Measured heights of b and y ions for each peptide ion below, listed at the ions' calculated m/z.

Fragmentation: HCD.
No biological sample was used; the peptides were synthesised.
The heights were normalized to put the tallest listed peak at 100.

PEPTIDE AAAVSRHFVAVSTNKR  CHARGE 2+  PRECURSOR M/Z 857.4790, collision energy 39
  143.081,30 b2
  175.119,100 y1
  214.119,66 b3
  303.214,10 y2
  313.187,16 b4
  400.219,21 b5
  417.257,8 y3
  420.727,16 b8(2+)
  470.262,13 b9(2+)
  505.780,18 b10(2+)
  518.305,9 y4
  556.320,30 b6
  579.823,4 y10(2+)
  605.337,15 y5
  649.354,10 b13(2+)
  657.873,5 y11(2+)
  693.379,13 b7
  704.405,13 y6
  775.442,35 y7
  786.442,4 y14(2+)
  840.448,19 b8
  874.510,32 y8
  939.516,11 b9
  1010.553,16 b10
  1021.579,44 y9
  1109.621,9 b11
  1158.638,45 y10
  1297.701,5 b13
  1314.739,7 y11
  1411.744,7 b14
  1539.839,18 b15

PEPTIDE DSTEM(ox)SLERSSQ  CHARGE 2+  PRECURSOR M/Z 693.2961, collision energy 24
  147.076,100 y1
  203.066,11 b2
  234.108,61 y2
  304.114,9 b3
  321.140,32 y3
  433.157,29 b4
  477.242,86 y4
  533.229,17 b9(2+)
  541.743,28 y9(2+)
  576.745,11 b10(2+)
  580.192,28 b5
  592.267,74 y10(2+)
  606.284,94 y5
  620.262,10 b11(2+)
  635.783,10 y11(2+)
  667.224,13 b6
  719.368,43 y6
  780.308,11 b7
  806.400,95 y7
  909.351,14 b8
  953.436,80 y8
  1065.452,31 b9
  1082.478,24 y9
  1152.484,28 b10
  1183.526,6 y10
  1239.516,46 b11

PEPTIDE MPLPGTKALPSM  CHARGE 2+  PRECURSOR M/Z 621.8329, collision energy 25
  150.058,3 y1
  229.101,8 b2
  237.090,6 y2
  334.143,33 y3
  342.185,62 b3
  451.244,21 y9(2+)
  503.791,3 b10(2+)
  507.786,12 y10(2+)
  556.313,11 y11(2+)
  804.428,6 y8
  901.481,100 y9
  909.523,25 b9
  1014.565,14 y10
  1111.618,5 y11

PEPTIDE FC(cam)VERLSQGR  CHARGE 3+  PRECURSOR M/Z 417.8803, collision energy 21
  175.119,1 y1
  224.119,1 y4(2+)
  232.140,1 y2
  308.106,14 b2
  346.663,1 b5(2+)
  358.712,3 y6(2+)
  360.199,1 y3
  403.205,1 b6(2+)
  407.175,1 b3
  423.233,16 y7(2+)
  446.721,1 b7(2+)
  447.231,2 y4
  472.767,100 y8(2+)
  552.783,63 y9(2+)
  560.315,1 y5
  692.318,1 b5